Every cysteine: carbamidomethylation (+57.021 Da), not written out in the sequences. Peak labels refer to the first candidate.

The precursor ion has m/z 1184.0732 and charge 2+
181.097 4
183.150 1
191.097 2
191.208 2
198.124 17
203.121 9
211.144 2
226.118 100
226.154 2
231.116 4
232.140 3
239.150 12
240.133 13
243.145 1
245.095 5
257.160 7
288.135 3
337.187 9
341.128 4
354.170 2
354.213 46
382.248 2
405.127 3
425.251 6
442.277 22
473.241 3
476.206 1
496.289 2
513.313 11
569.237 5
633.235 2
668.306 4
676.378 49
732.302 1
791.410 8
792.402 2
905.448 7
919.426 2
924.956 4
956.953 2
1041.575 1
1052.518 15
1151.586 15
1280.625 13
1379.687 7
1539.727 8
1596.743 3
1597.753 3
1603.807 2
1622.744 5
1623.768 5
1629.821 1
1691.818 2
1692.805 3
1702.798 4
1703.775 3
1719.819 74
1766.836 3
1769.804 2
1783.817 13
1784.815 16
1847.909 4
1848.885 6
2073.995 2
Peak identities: a2 203.121, b2 231.116, y2 232.140, internal PQK 354.213, internal PM(+15.99)C 405.127, y4-NH3 425.251, y4 442.277, y5-NH3 496.289, y5 513.313, internal PM(+15.99)CVE 633.235, y6 676.378, internal PM(+15.99)CVEV 732.302, y7 791.410, y8 905.448, y9 1052.518, y10 1151.586, y11 1280.625, y12 1379.687, y13 1539.727, y15-CH4SO 1719.819, y15 1783.817, y15 iso1 1784.815, y16-CH4SO 1847.909
Peptide candidates:
1) MVPQKPM(+15.99)CVEVFNDYAPLGR (99%)
Modified residues: oxidation on M7; Molecular formula: C104H163N27O30S3; Theoretical neutral mass: 2366.1221 Da; Observed mass: 2366.132 Da

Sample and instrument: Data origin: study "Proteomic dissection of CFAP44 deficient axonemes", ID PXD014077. Sample organism: Leishmania mexicana MHOM/GT/2001/U1103. The proteins had been digested by trypsin. The fragmentation method was HCD, and the measurements were made on Q Exactive.